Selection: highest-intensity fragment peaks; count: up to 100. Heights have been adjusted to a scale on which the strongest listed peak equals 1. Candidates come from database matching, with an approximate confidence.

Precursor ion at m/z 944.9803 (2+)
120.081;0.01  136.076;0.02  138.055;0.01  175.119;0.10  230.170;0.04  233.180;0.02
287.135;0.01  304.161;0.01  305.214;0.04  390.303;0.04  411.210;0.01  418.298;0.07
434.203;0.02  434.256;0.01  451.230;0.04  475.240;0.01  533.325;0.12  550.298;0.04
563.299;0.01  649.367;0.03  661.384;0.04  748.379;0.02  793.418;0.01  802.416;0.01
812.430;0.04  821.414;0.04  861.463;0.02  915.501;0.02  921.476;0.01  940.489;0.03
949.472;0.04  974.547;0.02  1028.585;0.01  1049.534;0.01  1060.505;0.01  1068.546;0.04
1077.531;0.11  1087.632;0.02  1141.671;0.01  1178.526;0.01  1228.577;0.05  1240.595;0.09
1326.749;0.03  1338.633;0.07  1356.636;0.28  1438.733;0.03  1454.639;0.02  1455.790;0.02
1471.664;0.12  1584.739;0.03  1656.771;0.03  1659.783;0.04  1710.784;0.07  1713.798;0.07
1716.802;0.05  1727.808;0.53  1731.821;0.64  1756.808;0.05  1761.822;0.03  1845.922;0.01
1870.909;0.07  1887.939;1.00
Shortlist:
* [+304.2071]-LDQC[+57.0215]QQYVVFER: 99%
Elemental formula: C77[13C]7H130N20[15N]2O25S
Monoisotopic mass: 1887.9474 Da
Error: -0.7 ppm
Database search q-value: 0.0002
Neutral mass: 1887.946 Da
Explained peaks:
| m/z | ion |
|---|---|
| 175.119 | y1+ |
| 304.161 | y2+ |
| 451.230 | y3+ |
| 550.298 | y4+ |
| 649.367 | y5+ |
| 812.430 | y6+ |
| 940.489 | y7+ |
| 1068.546 | y8+ |
| 1228.577 | y9+ |
| 1356.636 | y10+ |
| 1471.664 | y11+ |
| 418.298 | b1+ |
| 533.325 | b2+ |
| 661.384 | b3+ |
| 821.414 | b4+ |
| 949.472 | b5+ |
| 1077.531 | b6+ |
| 1240.595 | b7+ |
| 1438.733 | b9+ |
| 287.135 | y2-NH3+ |
| 434.203 | y3-NH3+ |
| 1338.633 | y10-H2O+ |
| 1454.639 | y11-NH3+ |
| 1060.505 | b6-NH3+ |
| 390.303 | a1+ |
| 793.418 | a4+ |
| 921.476 | a5+ |
| 1049.534 | a6+ |
| 120.081 | F immonium |
| 136.076 | Y immonium |
| 305.214 | tag ion |

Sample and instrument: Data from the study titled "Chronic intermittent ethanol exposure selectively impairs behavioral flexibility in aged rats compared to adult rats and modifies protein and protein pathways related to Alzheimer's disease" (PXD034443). Taxonomy: Rattus norvegicus. Conditions of this sample: material: hippocampus; time: young adult (8 weeks old at start); tmt mix: ethanol gavage and water gavage rats; fraction: 22. The digesting enzyme was trypsin. The spectra were recorded on Q Exactive HF.